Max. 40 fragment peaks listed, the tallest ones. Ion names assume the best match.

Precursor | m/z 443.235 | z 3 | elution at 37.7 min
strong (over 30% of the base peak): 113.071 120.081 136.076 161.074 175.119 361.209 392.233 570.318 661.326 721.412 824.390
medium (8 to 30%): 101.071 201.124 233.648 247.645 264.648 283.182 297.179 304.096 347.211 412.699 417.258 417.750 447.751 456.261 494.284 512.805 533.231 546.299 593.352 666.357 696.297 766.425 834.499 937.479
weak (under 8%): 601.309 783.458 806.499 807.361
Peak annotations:
175.119 → y1 +R
783.458 → y7
392.233 → y7++
456.261 → y8++ +Q
512.805 → y9++ +L
570.318 → y10++ +D
304.096 → b3 +GMD
766.425 → y7-NH3
447.751 → y8-NH3++
161.074 → a2
101.071 → imm Q
Putative peptide: GMDLQPGNALRR
Reliability: 0.90
PTMs: none | Molecular formula: C54H94N20O17S | Share of listed intensity explained: 29%
Likely interfering peptide: HRSIVQIIYDENRK [z=4] - y3 417.258, b4 494.284, y4 546.299, b5 593.352, y5 661.326, b6 721.412, y6 824.390, b7 834.499, y7 937.479

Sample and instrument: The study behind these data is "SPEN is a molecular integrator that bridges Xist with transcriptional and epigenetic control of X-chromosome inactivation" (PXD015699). The sample was obtained from Mus musculus. Sample details: material: nuclear extract; extract: GFP-trap immunoprecipitate. Enzyme: trypsin. Recorded with HCD fragmentation (instrument: Q Exactive HF-X).